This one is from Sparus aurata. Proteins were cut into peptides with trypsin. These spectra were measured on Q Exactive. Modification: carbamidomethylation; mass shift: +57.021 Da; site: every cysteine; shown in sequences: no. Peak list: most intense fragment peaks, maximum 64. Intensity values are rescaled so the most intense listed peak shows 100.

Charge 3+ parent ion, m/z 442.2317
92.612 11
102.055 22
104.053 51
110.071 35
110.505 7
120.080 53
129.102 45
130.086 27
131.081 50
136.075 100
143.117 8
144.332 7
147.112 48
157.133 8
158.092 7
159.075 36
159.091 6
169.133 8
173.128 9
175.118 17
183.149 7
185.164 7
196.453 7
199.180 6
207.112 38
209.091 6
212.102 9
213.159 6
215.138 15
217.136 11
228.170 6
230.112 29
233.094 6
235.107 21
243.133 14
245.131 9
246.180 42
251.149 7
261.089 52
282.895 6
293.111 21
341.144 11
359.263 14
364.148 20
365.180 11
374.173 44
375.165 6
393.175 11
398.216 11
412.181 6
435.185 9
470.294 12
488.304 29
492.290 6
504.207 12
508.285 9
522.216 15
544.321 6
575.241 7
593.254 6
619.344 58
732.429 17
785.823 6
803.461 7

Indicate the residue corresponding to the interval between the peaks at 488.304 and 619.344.
The step is 131.040; methionine (M) has residue mass 131.040 and matches it.

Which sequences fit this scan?
SAAYEALMEIVK
How sure: confident

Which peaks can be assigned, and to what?
102.06 imm E, 104.05 imm M, 129.10 y(1)-18, 130.09 y(1)-17, 131.08 a(2), 136.08 imm Y, 147.11 y(1), 159.08 b(2), 185.16 int. IV-28, 207.11 int. AY-28, 212.10 b(3)-18, 213.16 int. IV, 215.14 int. EI-28, 217.14 int. LM-28, 228.17 y(2)-18, 230.11 b(3), 233.09 int. ME-28, 235.11 int. AY, 243.13 int. EI, 245.13 int. LM, 246.18 y(2), 261.09 int. ME, 293.11 int. YE, 359.26 y(3), 364.15 int. AYE, 365.18 a(4), 374.17 int. LME, 375.17 b(4)-18, 393.18 b(4), 435.19 int. AAYE, 470.29 y(4)-18, 488.30 y(4), 504.21 b(5)-18, 522.22 b(5), 575.24 b(6)-18, 593.25 b(6), 619.34 y(5), 732.43 y(6), 803.46 y(7)

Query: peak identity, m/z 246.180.
m/z 246.180: y(2), the last 2 residues (VK), charge 1+.

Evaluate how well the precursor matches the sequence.
The error is -0.9 ppm, given a calculated m/z of 442.2321.

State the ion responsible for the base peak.
Identity of m/z 136.075: imm Y - the immonium ion of tyrosine.

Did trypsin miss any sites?
None were missed.